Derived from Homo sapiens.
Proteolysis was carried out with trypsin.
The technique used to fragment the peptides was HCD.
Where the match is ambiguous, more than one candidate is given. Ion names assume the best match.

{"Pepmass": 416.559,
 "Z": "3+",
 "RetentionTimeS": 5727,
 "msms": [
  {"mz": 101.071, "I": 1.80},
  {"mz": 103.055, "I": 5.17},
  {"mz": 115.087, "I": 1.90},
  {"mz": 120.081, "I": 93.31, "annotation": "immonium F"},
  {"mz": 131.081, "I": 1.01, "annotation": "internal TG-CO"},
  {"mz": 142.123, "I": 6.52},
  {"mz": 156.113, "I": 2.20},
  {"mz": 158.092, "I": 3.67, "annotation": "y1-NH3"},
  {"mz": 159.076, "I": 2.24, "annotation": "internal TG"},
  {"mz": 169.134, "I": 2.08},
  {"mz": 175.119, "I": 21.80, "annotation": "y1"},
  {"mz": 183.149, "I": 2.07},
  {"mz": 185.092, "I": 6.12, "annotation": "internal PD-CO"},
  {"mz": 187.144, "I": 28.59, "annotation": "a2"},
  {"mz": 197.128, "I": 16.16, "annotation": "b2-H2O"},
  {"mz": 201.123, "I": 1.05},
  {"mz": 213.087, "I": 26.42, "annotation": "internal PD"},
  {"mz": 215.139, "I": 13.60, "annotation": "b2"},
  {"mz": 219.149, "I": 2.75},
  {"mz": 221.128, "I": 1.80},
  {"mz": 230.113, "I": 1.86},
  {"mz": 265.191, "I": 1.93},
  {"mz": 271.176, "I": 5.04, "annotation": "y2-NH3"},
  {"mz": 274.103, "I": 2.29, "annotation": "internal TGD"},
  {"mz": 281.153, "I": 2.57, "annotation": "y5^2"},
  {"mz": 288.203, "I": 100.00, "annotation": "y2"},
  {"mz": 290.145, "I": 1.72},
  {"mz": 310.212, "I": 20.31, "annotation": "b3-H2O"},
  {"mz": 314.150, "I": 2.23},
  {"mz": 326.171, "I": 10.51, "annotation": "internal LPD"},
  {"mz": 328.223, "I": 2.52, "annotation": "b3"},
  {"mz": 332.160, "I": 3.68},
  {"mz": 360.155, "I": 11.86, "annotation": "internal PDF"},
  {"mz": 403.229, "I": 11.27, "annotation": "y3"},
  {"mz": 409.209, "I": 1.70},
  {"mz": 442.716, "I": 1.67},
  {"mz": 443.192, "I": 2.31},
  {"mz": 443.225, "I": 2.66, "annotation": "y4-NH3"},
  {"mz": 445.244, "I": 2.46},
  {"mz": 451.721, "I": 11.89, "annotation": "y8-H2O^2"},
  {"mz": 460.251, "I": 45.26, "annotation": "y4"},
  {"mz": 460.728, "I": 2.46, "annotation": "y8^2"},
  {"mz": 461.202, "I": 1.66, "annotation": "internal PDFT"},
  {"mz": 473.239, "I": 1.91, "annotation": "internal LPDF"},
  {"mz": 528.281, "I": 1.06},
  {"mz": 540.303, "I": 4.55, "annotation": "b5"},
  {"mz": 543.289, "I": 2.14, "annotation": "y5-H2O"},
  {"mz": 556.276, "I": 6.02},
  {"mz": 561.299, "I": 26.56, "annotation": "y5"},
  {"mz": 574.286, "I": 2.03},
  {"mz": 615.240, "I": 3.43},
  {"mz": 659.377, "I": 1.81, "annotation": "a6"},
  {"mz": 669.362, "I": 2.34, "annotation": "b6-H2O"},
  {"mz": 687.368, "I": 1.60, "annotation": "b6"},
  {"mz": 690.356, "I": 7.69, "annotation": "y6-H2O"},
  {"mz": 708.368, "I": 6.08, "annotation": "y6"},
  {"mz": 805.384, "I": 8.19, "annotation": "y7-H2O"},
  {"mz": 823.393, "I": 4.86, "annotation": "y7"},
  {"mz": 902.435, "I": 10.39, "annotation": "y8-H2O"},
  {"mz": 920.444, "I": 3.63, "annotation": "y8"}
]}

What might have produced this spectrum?
ITLPDFTGDLR 0.99